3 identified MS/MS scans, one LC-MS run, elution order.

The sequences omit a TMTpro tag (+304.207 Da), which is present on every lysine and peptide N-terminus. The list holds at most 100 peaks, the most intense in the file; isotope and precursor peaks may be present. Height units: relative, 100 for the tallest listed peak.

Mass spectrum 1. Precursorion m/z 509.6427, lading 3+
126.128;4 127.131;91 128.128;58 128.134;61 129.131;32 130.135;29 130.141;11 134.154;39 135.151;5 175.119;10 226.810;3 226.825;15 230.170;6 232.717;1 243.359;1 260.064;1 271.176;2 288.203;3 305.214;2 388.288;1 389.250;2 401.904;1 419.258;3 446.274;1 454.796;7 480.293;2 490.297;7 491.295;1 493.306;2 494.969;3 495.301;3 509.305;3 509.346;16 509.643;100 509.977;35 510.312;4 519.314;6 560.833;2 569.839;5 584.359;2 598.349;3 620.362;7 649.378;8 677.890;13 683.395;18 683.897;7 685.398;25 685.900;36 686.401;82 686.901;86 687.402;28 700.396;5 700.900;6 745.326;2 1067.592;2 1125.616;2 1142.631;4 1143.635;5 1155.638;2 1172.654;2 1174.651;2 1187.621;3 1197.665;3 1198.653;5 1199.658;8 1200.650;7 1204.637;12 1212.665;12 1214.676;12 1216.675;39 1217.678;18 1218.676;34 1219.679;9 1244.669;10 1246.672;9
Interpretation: NGKETTLR (90%)
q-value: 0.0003
Measured neutral mass: 1525.906 Da
Identified fragments: 175.12 y1+; 288.20 y2+; 389.25 y3+; 490.30 y4+; 419.26 b1+; 454.80 b3++; 519.31 b4++; 569.84 b5++; 620.36 b6++; 271.18 y2-NH3+; 560.83 b5-H2O++; 509.64 parent+++; 305.21 tag ion; 126.13 reporter ion; 127.13 reporter ion; 128.13 reporter ion; 128.13 reporter ion; 129.13 reporter ion; 130.14 reporter ion; 130.14 reporter ion; 134.15 reporter ion; 135.15 reporter ion; 509.98 parent+++ iso1; 510.31 parent+++ iso2

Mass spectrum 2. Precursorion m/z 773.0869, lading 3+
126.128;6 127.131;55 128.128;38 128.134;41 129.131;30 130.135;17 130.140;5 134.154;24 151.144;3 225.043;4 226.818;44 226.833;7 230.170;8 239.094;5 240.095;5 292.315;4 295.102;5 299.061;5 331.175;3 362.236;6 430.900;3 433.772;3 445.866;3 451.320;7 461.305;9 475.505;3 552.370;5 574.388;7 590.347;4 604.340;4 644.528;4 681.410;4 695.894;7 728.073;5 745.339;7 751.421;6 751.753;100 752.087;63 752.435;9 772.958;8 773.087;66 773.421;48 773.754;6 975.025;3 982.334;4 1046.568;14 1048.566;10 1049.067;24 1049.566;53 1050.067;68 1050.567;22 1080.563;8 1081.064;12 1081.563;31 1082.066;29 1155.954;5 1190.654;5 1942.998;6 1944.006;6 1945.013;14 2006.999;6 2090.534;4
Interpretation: GVIYQGREPNM(+15.99)AETK (90%)
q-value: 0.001
Measured neutral mass: 2316.239 Da
Identified fragments: 451.32 y1+; 552.37 y2+; 681.41 y3+; 362.24 b1+; 461.31 b2+; 574.39 b3+; 604.34 b8++; 1190.65 b8-NH3+; 751.75 parent-CH4SO+++; 773.09 parent+++; 126.13 reporter ion; 127.13 reporter ion; 128.13 reporter ion; 128.13 reporter ion; 129.13 reporter ion; 130.14 reporter ion; 130.14 reporter ion; 134.15 reporter ion; 752.09 parent-CH4SO+++ iso1; 773.42 parent+++ iso1; 773.75 parent+++ iso2

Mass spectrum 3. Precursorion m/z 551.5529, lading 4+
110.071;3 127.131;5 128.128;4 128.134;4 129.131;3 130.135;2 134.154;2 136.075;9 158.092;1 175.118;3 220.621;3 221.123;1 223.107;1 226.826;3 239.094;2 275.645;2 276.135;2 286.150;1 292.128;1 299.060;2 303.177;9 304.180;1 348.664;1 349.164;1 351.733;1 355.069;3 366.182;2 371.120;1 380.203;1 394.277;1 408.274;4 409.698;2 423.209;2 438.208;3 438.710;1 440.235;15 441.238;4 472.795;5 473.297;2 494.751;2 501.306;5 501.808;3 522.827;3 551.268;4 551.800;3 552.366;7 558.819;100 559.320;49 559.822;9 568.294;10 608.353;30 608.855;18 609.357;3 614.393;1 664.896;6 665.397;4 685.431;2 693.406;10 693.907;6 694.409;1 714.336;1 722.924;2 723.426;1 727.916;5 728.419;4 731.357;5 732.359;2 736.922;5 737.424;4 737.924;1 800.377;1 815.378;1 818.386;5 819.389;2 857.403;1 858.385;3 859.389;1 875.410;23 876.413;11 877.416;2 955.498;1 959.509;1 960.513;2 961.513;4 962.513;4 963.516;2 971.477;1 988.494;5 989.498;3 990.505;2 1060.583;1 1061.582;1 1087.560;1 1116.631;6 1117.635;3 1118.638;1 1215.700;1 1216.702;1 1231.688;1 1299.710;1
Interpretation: RVAALEGDVLGSYQHGAR (99%)
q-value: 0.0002
Measured neutral mass: 2202.182 Da
Identified fragments: 175.12 y1+; 303.18 y3+; 440.24 y4+; 220.62 y4++; 568.29 y5+; 731.36 y6+; 366.18 y6++; 818.39 y7+; 409.70 y7++; 875.41 y8+; 438.21 y8++; 988.49 y9+; 494.75 y9++; 1087.56 y10+; 351.73 b4++; 408.27 b5++; 472.80 b6++; 501.31 b7++; 1116.63 b8+; 558.82 b8++; 1215.70 b9+; 608.35 b9++; 664.90 b10++; 693.41 b11++; 736.92 b12++; 158.09 y1-NH3+; 286.15 y3-NH3+; 423.21 y4-NH3+; 276.14 y5-NH3++; 714.34 y6-NH3+; 800.38 y7-H2O+; 857.40 y8-H2O+; 858.39 y8-NH3+; 614.39 b3-NH3+; 685.43 b4-NH3+; 727.92 b12-H2O++; 292.13 int(YQ); 110.07 imm. H; 136.08 imm. Y; 127.13 reporter ion; 128.13 reporter ion; 128.13 reporter ion; 129.13 reporter ion; 130.14 reporter ion; 134.15 reporter ion; 221.12 y4++ iso1; 304.18 y3+ iso1; 438.71 y8++ iso1; 441.24 y4+ iso1; 473.30 b6++ iso1; 501.81 b7++ iso1; 559.32 b8++ iso1; 559.82 b8++ iso2; 608.86 b9++ iso1; 609.36 b9++ iso2; 665.40 b10++ iso1; 693.91 b11++ iso1; 694.41 b11++ iso2; 728.42 b12-H2O++ iso1; 732.36 y6+ iso1; 737.42 b12++ iso1; 737.92 b12++ iso2; 819.39 y7+ iso1; 859.39 y8-NH3+ iso1; 876.41 y8+ iso1; 877.42 y8+ iso2; 989.50 y9+ iso1; 990.51 y9+ iso2; 1117.64 b8+ iso1; 1118.64 b8+ iso2; 1216.70 b9+ iso1

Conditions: Digested with trypsin. The spectra were recorded on Orbitrap Fusion Lumos.